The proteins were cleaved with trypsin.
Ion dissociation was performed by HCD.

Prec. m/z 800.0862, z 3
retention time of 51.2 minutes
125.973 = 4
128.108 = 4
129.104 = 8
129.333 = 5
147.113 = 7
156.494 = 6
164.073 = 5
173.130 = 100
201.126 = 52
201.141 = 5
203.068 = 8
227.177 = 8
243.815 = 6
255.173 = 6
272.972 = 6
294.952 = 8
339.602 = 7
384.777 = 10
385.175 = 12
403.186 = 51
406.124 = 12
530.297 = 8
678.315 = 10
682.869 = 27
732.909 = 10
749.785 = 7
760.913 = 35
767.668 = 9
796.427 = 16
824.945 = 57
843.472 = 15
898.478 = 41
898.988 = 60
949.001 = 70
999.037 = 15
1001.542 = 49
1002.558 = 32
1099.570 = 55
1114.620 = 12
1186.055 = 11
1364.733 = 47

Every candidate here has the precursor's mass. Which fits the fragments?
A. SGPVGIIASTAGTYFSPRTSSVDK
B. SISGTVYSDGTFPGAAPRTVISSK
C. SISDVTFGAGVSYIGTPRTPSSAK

SISDVTFGAGVSYIGTPRTPSSAK, option C.

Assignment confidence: 0.99
Peak labels:
129.104 y_1-H2O
147.113 y_1
173.130 a_2
201.126 b_2
203.068 internal-SD
385.175 b_4-H2O
403.186 b_4
682.869 y_13²⁺
760.913 y_15²⁺
796.427 y_16²⁺
824.945 y_17²⁺
843.472 y_8
898.478 y_18²⁺
898.988 y_18²⁺ iso1
949.001 y_19²⁺
1001.542 y_10
1099.570 y_22²⁺
1114.620 y_11
1364.733 y_13